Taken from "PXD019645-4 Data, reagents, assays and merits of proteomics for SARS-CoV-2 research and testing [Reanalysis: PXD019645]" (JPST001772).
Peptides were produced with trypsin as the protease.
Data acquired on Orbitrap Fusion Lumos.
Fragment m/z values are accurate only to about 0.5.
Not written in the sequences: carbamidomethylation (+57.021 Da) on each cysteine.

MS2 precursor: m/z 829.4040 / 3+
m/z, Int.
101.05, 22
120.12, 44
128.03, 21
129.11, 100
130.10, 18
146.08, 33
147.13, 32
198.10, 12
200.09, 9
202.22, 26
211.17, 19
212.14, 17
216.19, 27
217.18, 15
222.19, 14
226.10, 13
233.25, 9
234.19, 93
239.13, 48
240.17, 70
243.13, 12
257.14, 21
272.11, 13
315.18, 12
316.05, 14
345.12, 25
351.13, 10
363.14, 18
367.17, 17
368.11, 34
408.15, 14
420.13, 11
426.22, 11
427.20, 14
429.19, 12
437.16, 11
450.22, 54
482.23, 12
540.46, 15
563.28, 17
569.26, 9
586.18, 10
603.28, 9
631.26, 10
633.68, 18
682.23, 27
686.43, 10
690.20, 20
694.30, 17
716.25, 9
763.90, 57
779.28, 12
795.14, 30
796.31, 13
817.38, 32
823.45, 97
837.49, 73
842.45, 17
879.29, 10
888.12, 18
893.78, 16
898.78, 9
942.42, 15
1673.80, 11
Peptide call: QQQNSNIFFLADRTEMLSESK, 99%
Modified residues: none
Elemental formula: C106H168N30O37S
Calculated mass: 2485.1907 Da
Mass error: -0.2 ppm
Explained intensity: 57%
Measured neutral mass: 2485.190 Da
Residues the ladder does not order: Q3-S5, L10-E15
Explained peaks:
y1: 147.13
y2: 234.19
y3: 363.14
y4: 450.22
y5: 563.28
y6: 694.30
y12 2+: 690.20
y13 2+: 763.90
y14: 1673.80
y14 2+: 837.49
y15 2+: 893.78
b2: 257.14
b5: 586.18
y1-H2O: 129.11
y2-H2O: 216.19
y3-H2O: 345.12
b2-H2O: 239.13
b2-NH3: 240.17
b3-H2O: 367.17
b3-NH3: 368.11
b4-NH3: 482.23
b5-NH3: 569.26
b8-H2O: 942.42
b15-H2O 2+: 888.12
a1: 101.05
imm F: 120.12